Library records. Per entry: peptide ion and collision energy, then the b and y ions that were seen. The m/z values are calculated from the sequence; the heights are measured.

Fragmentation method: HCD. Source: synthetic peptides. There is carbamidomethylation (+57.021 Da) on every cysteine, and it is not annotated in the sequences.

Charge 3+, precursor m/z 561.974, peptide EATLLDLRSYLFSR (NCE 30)
1) [175.1190, 30] (y1)
2) [201.0870, 60] (b2)
3) [302.1347, 20] (b3)
4) [409.2194, 50] (y3)
5) [464.7536, 50] (y7++)
6) [521.2957, 849] (y8++)
7) [522.3035, 100] (y4)
8) [578.8091, 719] (y9++)
9) [635.3511, 999] (y10++)
10) [691.8932, 340] (y11++)
11) [742.4170, 450] (y12++)
12) [772.3988, 50] (y6)
13) [777.9355, 60] (y13++)

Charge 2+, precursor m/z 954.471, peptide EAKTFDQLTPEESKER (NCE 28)
1) [175.1190, 123] (y1)
2) [304.1616, 35] (y2)
3) [329.1819, 105] (b3)
4) [430.2296, 158] (b4)
5) [432.2565, 35] (y3)
6) [519.2885, 140] (y4)
7) [577.2980, 105] (b5)
8) [648.3311, 88] (y5)
9) [692.3250, 315] (b6)
10) [739.8597, 35] (y12++)
11) [777.3737, 18] (y6)
12) [790.3835, 105] (y13++)
13) [820.3835, 53] (b7)
14) [854.4310, 421] (y14++)
15) [874.4265, 999] (y7)
16) [889.9496, 193] (y15++)
17) [933.4677, 123] (b8)
18) [975.4742, 648] (y8)
19) [1034.5153, 158] (b9)
20) [1088.5582, 280] (y9)
21) [1216.6168, 386] (y10)
22) [1331.6438, 263] (y11)
23) [1389.6532, 18] (b12)
24) [1478.7122, 210] (y12)
25) [1579.7599, 228] (y13)

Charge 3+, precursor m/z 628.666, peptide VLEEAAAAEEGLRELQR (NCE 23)
1) [213.1598, 230] (b2)
2) [342.2024, 50] (b3)
3) [471.2449, 30] (b4)
4) [542.2820, 30] (b5)
5) [565.3016, 30] (y9++)
6) [600.8202, 100] (y10++)
7) [613.3192, 20] (b6)
8) [636.3387, 170] (y11++)
9) [671.8573, 230] (y12++)
10) [707.3759, 230] (y13++)
11) [771.8972, 300] (y14++)
12) [836.4185, 999] (y15++)
13) [892.9605, 120] (y16++)

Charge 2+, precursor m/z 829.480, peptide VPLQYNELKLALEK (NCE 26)
1) [197.1284, 91] (b2)
2) [276.1554, 91] (y2)
3) [389.2395, 91] (y3)
4) [438.2711, 182] (b4)
5) [460.2766, 91] (y4)
6) [573.3607, 91] (y5)
7) [674.8772, 91] (y11++)
8) [731.4192, 182] (y12++)
9) [756.4271, 91] (b13++)
10) [779.9456, 999] (y13++)
11) [1057.6252, 91] (y9)
12) [1220.6885, 182] (y10)

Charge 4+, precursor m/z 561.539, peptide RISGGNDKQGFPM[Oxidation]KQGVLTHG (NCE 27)
1) [213.0982, 583] (y2)
2) [270.1924, 166] (b2)
3) [314.1459, 291] (y3)
4) [356.1928, 166] (y7++)
5) [357.2245, 125] (b3)
6) [387.5317, 83] (b11+++)
7) [414.2459, 83] (b4)
8) [420.2403, 166] (y8++)
9) [427.2299, 208] (y4)
10) [471.2674, 125] (b5)
11) [478.7491, 458] (b9++)
12) [507.2598, 208] (b10++)
13) [511.5928, 83] (b14+++)
14) [515.2732, 208] (y14+++)
15) [526.2984, 83] (y5)
16) [542.2844, 999] (y10++)
17) [554.2790, 749] (b15+++)
18) [573.2861, 125] (b16+++)
19) [580.7940, 791] (b11++)
20) [583.3198, 958] (y6)
21) [585.3104, 375] (b6)
22) [606.3090, 42] (b17+++)
23) [615.8186, 83] (y11++)
24) [644.3293, 708] (y12++)
25) [677.6862, 208] (b19+++)
26) [696.3495, 83] (y20+++)
27) [700.3373, 958] (b7)
28) [702.8381, 458] (b13++)
29) [708.3586, 458] (y13++)
30) [711.3784, 500] (y7)
31) [766.8856, 500] (b14++)
32) [828.4323, 375] (b8)
33) [839.4734, 208] (y8)
34) [1083.5615, 42] (y10)

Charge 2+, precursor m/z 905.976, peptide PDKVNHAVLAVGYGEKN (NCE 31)
1) [213.0870, 119] (b2)
2) [261.1557, 586] (y2)
3) [341.1819, 326] (b3)
4) [390.1983, 109] (y3)
5) [440.2504, 576] (b4)
6) [447.2198, 456] (y4)
7) [523.2931, 141] (b10++)
8) [554.2933, 315] (b5)
9) [601.3380, 152] (b12++)
10) [610.2831, 195] (y5)
11) [667.3046, 999] (y6)
12) [691.3522, 391] (b6)
13) [711.3804, 76] (b14++)
14) [762.3893, 478] (b7)
15) [766.3730, 391] (y7)
16) [775.9017, 119] (b15++)
17) [799.9361, 337] (y15++)
18) [837.4101, 391] (y8)
19) [839.9492, 217] (b16++)
20) [857.4496, 152] (y16++)
21) [861.4577, 565] (b8)
22) [950.4942, 369] (y9)
23) [974.5418, 489] (b9)
24) [1045.5789, 478] (b10)
25) [1049.5626, 304] (y10)
26) [1120.5997, 337] (y11)
27) [1144.6473, 423] (b11)
28) [1201.6688, 130] (b12)
29) [1257.6586, 271] (y12)
30) [1364.7321, 141] (b13)
31) [1371.7015, 239] (y13)
32) [1421.7535, 141] (b14)
33) [1470.7699, 87] (y14)
34) [1550.7961, 163] (b15)

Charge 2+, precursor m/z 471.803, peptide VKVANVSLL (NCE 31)
1) [132.1019, 999] (y1)
2) [228.1707, 190] (b2)
3) [245.1860, 450] (y2)
4) [306.1974, 40] (b6++)
5) [327.2391, 80] (b3)
6) [349.7134, 70] (b7++)
7) [398.2762, 70] (b4)
8) [512.3191, 220] (b5)
9) [611.3875, 330] (b6)
10) [698.4196, 500] (b7)
11) [811.5036, 230] (b8)

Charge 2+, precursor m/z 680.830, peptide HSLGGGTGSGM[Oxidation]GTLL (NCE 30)
1) [132.1019, 153] (y1)
2) [225.0982, 317] (b2)
3) [245.1860, 999] (y2)
4) [338.1823, 153] (b3)
5) [395.2037, 82] (b4)
6) [406.1883, 118] (b10++)
7) [452.2252, 129] (b5)
8) [479.7060, 423] (b11++)
9) [508.2167, 212] (b12++)
10) [509.2467, 141] (b6)
11) [558.7405, 494] (b13++)
12) [607.3120, 82] (y6)
13) [610.2944, 282] (b7)
14) [615.2826, 94] (b14++)
15) [667.3158, 259] (b8)
16) [754.3478, 317] (b9)
17) [811.3693, 482] (b10)
18) [958.4047, 353] (b11)
19) [1015.4261, 176] (b12)
20) [1116.4739, 599] (b13)
21) [1229.5579, 118] (b14)

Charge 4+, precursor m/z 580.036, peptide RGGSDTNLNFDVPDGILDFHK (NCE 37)
1) [147.1128, 150] (y1)
2) [271.1513, 30] (b3)
3) [273.6372, 30] (y4++)
4) [284.1717, 110] (y2)
5) [287.6326, 30] (b6++)
6) [330.1792, 80] (y5++)
7) [358.1833, 90] (b4)
8) [431.2401, 160] (y3)
9) [473.2103, 559] (b5)
10) [521.2719, 559] (y9++)
11) [546.2671, 190] (y4)
12) [570.8060, 50] (y10++)
13) [574.2579, 250] (b6)
14) [659.3511, 190] (y5)
15) [688.3009, 999] (b7)
16) [772.4352, 40] (y6)
17) [801.3849, 140] (b8)
18) [829.4567, 190] (y7)
19) [915.4279, 120] (b9)
20) [944.4836, 260] (y8)
21) [1041.5364, 450] (y9)
22) [1177.5232, 30] (b11)

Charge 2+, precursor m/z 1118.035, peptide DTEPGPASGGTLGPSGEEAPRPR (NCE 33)
1) [175.1190, 24] (y1)
2) [272.1717, 73] (y2)
3) [525.3256, 49] (y4)
4) [596.3627, 97] (y5)
5) [725.4053, 73] (y6)
6) [740.8788, 24] (y15++)
7) [784.3948, 24] (y16++)
8) [868.4398, 97] (y18++)
9) [945.4769, 999] (y20++)
10) [1009.9982, 24] (y21++)
11) [1060.5220, 609] (y22++)
12) [1095.5542, 24] (y10)
13) [1152.5756, 49] (y11)